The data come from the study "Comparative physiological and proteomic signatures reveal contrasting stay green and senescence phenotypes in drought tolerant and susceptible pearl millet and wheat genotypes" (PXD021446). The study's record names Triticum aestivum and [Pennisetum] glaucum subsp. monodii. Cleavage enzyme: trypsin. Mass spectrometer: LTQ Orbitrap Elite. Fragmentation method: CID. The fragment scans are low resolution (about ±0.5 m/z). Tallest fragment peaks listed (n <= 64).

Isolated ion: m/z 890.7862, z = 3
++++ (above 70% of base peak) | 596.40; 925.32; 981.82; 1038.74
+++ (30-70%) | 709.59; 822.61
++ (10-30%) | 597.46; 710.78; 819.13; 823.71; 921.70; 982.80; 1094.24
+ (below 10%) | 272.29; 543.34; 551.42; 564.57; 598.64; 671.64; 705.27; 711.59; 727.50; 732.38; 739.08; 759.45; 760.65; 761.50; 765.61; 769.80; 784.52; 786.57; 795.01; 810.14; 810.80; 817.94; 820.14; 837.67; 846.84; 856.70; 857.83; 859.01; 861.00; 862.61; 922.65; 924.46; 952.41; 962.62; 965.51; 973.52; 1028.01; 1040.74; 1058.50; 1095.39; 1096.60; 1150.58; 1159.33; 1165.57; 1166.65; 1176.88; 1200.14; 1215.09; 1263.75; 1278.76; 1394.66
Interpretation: GFM(+15.99)ADDQLAEALDGADLVIIPAGVPR [very likely]
Precursor error: -0.1 ppm; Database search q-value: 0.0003; Observed mass: 2669.337 Da; Order not shown by the fragments: G1-A9, E10-A11, D13-A15, P21-G23, P25-R26
Annotated peaks: y2 = 272.29 | y6 = 596.40 | y6 13C = 597.46 | y7 = 709.59 | y7 13C = 710.78 | b15²⁺ = 761.50 | b16²⁺ = 819.13 | y8 = 822.61 | y8 13C = 823.71 | y9 = 921.70 | y9 13C = 922.65 | b18²⁺ = 925.32 | b9 = 965.51 | b19²⁺ = 981.82 | b23²⁺ = 1150.58 | b11 = 1165.57 | b24²⁺ = 1200.14 | b12 = 1278.76